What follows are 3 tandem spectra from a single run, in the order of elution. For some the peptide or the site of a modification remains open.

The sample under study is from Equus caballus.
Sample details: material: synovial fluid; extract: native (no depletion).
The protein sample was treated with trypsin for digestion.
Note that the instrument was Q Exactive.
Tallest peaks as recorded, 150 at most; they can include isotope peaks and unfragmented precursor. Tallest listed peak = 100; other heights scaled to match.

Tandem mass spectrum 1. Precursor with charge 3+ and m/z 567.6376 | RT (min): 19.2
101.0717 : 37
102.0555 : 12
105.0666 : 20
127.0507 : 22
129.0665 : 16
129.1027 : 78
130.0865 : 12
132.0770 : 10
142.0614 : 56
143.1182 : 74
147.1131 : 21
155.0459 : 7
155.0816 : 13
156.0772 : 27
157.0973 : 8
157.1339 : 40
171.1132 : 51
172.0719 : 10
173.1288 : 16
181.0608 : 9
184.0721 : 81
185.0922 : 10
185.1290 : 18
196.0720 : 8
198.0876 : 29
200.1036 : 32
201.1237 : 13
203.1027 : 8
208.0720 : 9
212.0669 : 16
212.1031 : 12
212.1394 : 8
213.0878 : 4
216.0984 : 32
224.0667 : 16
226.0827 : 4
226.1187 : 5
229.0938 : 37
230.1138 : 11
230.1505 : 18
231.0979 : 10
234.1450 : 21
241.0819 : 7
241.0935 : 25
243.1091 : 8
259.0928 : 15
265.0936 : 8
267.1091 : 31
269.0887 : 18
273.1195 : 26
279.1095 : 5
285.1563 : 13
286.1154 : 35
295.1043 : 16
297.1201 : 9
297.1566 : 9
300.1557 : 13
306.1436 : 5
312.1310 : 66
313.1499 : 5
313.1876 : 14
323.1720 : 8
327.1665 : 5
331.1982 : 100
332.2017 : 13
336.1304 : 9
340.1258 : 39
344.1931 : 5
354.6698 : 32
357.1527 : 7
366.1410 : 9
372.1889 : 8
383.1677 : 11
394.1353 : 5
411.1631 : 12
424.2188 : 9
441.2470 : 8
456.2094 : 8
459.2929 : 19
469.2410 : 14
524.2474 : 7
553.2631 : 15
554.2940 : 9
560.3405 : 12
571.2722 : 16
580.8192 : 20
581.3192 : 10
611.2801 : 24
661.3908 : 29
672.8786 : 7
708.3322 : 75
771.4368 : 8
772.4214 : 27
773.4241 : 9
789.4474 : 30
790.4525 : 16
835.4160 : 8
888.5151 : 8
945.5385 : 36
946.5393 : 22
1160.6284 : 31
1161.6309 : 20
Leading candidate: (+57.02)-GNGAAISQGVQTTKPSK 45%
Peak identities: 101.07 (imm Q), 129.10 (y1-H2O), 130.09 (y1-NH3), 147.11 (y1), 157.10 (y3-H2O^2+), 200.10 (int. GAA), 212.07 (b2-NH3), 229.09 (b2), 230.15 (y4^2+), 234.15 (y2), 243.11 (int. NGA), 269.09 (b3-NH3), 273.12 (int. SQG), 285.16 (int. QGV), 286.12 (b3), 313.19 (y3-H2O), 331.20 (y3), 332.20 (y3 isotope), 340.13 (b4-NH3), 357.15 (b4), 372.19 (int. SQGV), 411.16 (b5-NH3), 459.29 (y4), 524.25 (b6-NH3), 560.34 (y5), 580.82 (y11^2+), 581.32 (y11^2+ isotope), 611.28 (b7-NH3), 661.39 (y6), 672.88 (y13^2+), 771.44 (y7-H2O), 772.42 (y7-NH3), 773.42 (y7-NH3 isotope), 789.45 (y7), 790.45 (y7 isotope), 888.52 (y8), 945.54 (y9), 946.54 (y9 isotope), 1160.63 (y11), 1161.63 (y11 isotope)

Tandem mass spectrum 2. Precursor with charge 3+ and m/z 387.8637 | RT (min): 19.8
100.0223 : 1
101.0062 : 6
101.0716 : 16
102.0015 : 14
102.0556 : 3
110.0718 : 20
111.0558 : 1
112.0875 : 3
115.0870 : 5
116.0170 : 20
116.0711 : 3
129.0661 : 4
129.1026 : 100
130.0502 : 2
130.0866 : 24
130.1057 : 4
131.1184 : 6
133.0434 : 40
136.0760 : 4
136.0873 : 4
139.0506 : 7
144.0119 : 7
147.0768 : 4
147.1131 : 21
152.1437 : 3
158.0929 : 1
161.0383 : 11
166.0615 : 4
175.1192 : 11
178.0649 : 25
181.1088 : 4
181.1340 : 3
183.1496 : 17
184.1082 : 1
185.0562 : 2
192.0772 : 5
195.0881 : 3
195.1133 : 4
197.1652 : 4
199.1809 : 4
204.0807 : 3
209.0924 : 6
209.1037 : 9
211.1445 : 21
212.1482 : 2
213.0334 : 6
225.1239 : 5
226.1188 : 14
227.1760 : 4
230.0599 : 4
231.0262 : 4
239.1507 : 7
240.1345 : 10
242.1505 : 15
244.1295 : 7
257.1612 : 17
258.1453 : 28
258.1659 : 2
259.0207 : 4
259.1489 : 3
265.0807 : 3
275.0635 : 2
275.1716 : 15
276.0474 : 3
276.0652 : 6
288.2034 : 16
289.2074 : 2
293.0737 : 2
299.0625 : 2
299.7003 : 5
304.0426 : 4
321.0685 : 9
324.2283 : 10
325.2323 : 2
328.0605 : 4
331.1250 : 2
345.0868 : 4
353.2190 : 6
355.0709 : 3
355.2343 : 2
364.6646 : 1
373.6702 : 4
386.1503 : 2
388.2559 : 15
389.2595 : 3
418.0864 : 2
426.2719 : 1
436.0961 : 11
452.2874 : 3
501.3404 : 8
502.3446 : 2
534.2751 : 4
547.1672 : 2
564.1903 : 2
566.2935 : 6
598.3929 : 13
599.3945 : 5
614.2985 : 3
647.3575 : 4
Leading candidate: C(+57.02)C(+57.02)DKPLLQK 99%
Error: +0.9 ppm
Intensity explained: 45%
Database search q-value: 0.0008
Order not shown by the fragments: none
Peak identities: 101.07 (imm Q), 129.10 (y1-H2O), 130.09 (y1-NH3), 130.11 (y1-H2O isotope), 133.04 (a1), 147.11 (y1), 257.16 (y2-H2O), 258.15 (y2-NH3), 258.17 (y2-H2O isotope), 259.15 (y2-NH3 isotope), 275.17 (y2), 293.07 (a2), 299.70 (y5^2+), 321.07 (b2), 324.23 (int. PLL), 325.23 (int. PLL isotope), 331.13 (b5^2+), 355.23 (y6-NH3^2+), 418.09 (b3-H2O), 436.10 (b3), 452.29 (int. PLLQ), 501.34 (y4), 502.34 (y4 isotope), 547.17 (b4-NH3), 564.19 (b4), 598.39 (y5), 599.39 (y5 isotope)

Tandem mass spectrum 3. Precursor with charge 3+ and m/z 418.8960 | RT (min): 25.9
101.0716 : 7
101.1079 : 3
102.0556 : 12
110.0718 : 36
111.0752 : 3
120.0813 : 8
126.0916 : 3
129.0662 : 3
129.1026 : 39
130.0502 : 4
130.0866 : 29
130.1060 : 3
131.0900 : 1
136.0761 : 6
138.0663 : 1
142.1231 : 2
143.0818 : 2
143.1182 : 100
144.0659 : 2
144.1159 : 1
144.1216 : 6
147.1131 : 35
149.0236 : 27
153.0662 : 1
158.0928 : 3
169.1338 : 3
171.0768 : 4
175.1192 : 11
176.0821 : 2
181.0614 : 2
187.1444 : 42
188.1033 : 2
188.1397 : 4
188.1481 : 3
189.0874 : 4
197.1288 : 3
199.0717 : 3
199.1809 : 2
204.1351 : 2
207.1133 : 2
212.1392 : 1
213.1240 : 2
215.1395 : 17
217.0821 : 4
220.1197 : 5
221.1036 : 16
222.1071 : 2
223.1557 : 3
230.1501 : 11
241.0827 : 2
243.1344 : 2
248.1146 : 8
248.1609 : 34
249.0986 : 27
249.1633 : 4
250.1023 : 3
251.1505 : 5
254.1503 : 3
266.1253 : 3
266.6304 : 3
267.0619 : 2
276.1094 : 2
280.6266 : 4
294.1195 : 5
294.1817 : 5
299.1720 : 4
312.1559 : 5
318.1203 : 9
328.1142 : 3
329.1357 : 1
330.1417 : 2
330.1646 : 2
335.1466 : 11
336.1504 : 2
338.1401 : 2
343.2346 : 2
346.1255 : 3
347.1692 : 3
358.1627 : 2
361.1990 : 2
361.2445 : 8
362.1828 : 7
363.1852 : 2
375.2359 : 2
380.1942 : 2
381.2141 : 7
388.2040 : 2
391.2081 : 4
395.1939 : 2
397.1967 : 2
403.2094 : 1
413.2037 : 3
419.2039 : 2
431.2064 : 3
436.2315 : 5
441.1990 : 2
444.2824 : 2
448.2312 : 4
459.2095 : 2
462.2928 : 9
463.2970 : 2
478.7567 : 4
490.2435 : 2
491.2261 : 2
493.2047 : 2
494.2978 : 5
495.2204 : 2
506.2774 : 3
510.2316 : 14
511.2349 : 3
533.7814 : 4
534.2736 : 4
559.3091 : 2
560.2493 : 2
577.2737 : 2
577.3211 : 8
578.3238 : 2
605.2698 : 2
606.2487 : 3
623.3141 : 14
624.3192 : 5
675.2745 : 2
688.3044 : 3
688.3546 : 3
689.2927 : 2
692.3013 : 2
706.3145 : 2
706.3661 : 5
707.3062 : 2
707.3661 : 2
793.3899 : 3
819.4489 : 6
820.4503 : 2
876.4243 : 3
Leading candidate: (+57.02)-LQHLEDTLTK 70%
Peak identities: 101.07 (imm Q), 101.11 (imm K), 102.06 (imm E), 110.07 (imm H), 111.08 (imm H isotope), 129.10 (y1-H2O), 130.09 (y1-NH3), 130.11 (y1-H2O isotope), 131.09 (y1-NH3 isotope), 143.12 (a1), 144.12 (a1 isotope), 147.11 (y1), 187.14 (int. TL-CO), 188.15 (int. TL-CO isotope), 189.09 (int. DT-CO), 197.13 (int. TL-H2O), 199.07 (int. DT-H2O), 215.14 (int. TL), 217.08 (int. DT), 223.16 (int. HL-CO), 230.15 (y2-H2O), 243.13 (int. LE), 248.16 (y2), 249.16 (y2 isotope), 251.15 (int. HL), 266.13 (int. QH), 299.17 (b2), 312.16 (int. DTL-H2O), 328.11 (int. EDT-H2O), 330.16 (int. DTL), 343.23 (y3-H2O), 346.13 (int. EDT), 358.16 (int. LED), 361.24 (y3), 362.18 (int. HLE-H2O), 363.19 (int. HLE-H2O isotope), 380.19 (int. HLE), 397.20 (b6^2+), 436.23 (b3), 444.28 (y4-H2O), 459.21 (int. LEDT), 462.29 (y4), 463.30 (y4 isotope), 478.76 (y8^2+), 495.22 (int. HLED), 533.78 (y9-H2O^2+), 534.27 (y9-NH3^2+), 559.31 (y5-H2O), 577.32 (y5), 578.32 (y5 isotope), 688.35 (y6-H2O), 706.37 (y6), 707.37 (y6 isotope), 793.39 (b6), 819.45 (y7), 820.45 (y7 isotope), 876.42 (b7-H2O)